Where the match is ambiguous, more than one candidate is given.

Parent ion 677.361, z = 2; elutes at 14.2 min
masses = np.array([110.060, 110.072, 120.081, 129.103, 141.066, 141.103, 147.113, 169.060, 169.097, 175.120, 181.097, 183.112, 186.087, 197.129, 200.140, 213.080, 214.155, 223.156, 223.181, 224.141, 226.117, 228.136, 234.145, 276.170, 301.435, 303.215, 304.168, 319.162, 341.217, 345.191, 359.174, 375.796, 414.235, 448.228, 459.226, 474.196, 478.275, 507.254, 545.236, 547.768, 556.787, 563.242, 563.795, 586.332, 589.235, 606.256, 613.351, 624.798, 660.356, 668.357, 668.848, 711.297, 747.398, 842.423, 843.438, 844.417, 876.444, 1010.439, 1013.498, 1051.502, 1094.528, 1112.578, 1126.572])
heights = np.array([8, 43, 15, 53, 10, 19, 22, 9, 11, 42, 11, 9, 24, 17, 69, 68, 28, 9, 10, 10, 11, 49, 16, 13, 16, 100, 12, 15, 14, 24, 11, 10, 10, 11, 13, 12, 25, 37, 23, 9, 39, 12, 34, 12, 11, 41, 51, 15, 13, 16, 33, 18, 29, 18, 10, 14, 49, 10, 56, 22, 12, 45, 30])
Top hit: NILHESEIDKR (confidence 0.99)
Modified residues: none
Chemical formula: C57H96N18O20
Cleavages seen: 7 of 10
Source protein: Pre-mRNA-splicing factor CWC22 homolog (cwc22, Q08C72)
Location: 415-425
Observed mass: 1352.707 Da
Order not fixed by the main ion series: N1-I2, E7-D9
Peak annotations: 175.120 (y1), 303.215 (y2), 660.356 (y5), 747.398 (y6), 876.444 (y7), 1013.498 (y8), 507.254 (y8++), 1126.572 (y9), 563.795 (y9++), 228.136 (b2), 341.217 (b3), 478.275 (b4), 304.168 (b5++), 1051.502 (b9), 200.140 (a2), 668.357 (prec-H2O++), 668.848 (prec-NH3++), 110.072 (imm. H)

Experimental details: Sample source (organism): Danio rerio. The sample: material: gastrointestinal tract. Proteins were cut into peptides with trypsin. These are HCD spectra acquired on Q Exactive HF.